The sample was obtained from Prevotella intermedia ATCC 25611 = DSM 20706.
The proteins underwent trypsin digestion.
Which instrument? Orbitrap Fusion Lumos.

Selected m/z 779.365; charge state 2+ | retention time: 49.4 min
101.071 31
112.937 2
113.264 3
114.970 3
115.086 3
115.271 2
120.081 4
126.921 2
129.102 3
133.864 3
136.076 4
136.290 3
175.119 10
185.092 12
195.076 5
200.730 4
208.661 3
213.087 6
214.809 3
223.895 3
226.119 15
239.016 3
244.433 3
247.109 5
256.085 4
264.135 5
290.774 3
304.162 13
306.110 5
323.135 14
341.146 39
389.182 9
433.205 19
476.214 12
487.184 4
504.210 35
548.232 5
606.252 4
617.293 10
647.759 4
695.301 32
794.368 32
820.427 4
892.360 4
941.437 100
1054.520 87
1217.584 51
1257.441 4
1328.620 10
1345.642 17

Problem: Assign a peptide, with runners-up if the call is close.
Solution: DPQYIFVFDEER 99%

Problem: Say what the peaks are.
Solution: y7 941.437 | y8 1054.520 | y9 1217.584 | b3 341.146 | b4 504.210 | y6 794.368 | y5 695.301 | Imm-Q 101.071 | y3 433.205 | y10 1345.642 | internal PQ 226.119 | b3-H2O 323.135 | y2 304.162 | a4 476.214 | a2 185.092 | b5 617.293 | y10-NH3 1328.620 | y1 175.119 | internal PQY 389.182 | b2 213.087 | y4 548.232 | b2-H2O 195.076 | b4-NH3 487.184 | Imm-Y 136.076 | Imm-F 120.081

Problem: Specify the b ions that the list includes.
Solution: b2, b3, b4 and b5.

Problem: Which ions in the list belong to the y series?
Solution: y1, y2, y3, y4, y5, y6, y7, y8, y9 and y10.